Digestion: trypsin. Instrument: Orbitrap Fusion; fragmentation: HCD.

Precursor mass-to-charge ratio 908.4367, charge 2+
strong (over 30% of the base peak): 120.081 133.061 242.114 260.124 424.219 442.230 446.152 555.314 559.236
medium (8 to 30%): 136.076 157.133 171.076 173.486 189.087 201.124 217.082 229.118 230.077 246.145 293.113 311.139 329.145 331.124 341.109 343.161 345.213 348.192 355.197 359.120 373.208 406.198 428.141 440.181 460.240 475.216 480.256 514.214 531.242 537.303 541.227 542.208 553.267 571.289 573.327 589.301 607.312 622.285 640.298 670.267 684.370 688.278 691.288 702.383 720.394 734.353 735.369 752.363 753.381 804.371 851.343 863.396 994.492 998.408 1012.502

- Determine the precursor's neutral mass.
  1814.859 Da. Working: subtract the proton mass 1.00728 from the m/z, then multiply by 2.

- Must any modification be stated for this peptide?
  No modifications to list.

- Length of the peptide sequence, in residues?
  The peptide has 16 residues.

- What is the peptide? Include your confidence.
  STAISLFYELSENDLN, almost certain, 99%

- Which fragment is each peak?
  y1+ at 133.061, y2+ at 246.145, y4+ at 475.216, y6+ at 691.288, y7+ at 804.371, b2+ at 189.087, b3+ at 260.124, b4+ at 373.208, b5+ at 460.240, b6+ at 573.327, b7+ at 720.394, b9+ at 1012.502, y2-NH3+ at 229.118, y3-H2O+ at 343.161, b2-H2O+ at 171.076, b3-H2O+ at 242.114, b4-H2O+ at 355.197, b5-H2O+ at 442.230, b6-H2O+ at 555.314, b7-H2O+ at 702.383, b9-H2O+ at 994.492, a4+ at 345.213, internal-IS at 201.124, internal-SE at 217.082, internal-ND at 230.077, internal-YE at 293.113, internal-FY at 311.139, internal-SEN at 331.124, internal-END-H2O at 341.109, internal-SLF at 348.192, internal-END at 359.120, internal-YEL at 406.198, internal-FYE at 440.181, internal-SEND at 446.152, internal-LFYE at 553.267, imm F at 120.081, imm Y at 136.076